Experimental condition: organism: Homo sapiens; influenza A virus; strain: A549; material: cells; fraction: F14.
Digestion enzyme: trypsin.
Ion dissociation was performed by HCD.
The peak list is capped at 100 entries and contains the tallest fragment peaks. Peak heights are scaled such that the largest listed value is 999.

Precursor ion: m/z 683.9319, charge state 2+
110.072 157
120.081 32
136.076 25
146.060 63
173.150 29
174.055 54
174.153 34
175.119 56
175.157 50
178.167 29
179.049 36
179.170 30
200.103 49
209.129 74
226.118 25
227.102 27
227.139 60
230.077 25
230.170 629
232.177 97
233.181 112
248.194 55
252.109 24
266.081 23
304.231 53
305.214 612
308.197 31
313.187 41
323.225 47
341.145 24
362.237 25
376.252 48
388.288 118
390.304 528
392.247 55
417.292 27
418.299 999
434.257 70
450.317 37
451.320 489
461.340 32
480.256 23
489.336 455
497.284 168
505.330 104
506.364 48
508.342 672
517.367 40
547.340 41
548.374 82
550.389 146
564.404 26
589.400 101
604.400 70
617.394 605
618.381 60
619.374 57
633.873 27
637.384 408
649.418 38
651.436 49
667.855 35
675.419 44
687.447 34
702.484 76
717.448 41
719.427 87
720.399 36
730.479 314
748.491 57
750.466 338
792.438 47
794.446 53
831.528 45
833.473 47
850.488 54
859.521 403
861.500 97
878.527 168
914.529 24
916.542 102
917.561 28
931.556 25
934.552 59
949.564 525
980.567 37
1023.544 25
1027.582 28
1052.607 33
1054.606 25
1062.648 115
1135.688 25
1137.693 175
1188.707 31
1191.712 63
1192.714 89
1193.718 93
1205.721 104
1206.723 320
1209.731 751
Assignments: y1 (451.320), y2 (508.342), y3 (637.384), y4 (750.466), y5 (878.527), y6 (949.564), b1 (418.299), b2 (489.336), b3 (617.394), b4 (730.479), b5 (859.521), b6 (916.542), y3-18 (619.374), y5-17 (861.500), y6-18 (931.556), a1 (390.304), a2 (461.340), a3 (589.400), a4 (702.484), a5 (831.528), parent-17^2+ (675.419), internal-AQ (200.103), internal-AQL (313.187), intact tag (305.214)
Top candidate: [+304.2071]-IAQLEGK[+304.2071] (high)
Molecular formula: C49[13C]14H109N11[15N]4O17 | Monoisotopic mass: 1365.8477 Da | Precursor error: +1.1 ppm | Backbone bonds with an ion: 6 of 6 | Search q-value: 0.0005 | Protein's organism: Homo sapiens | Order not fixed by the main ion series: none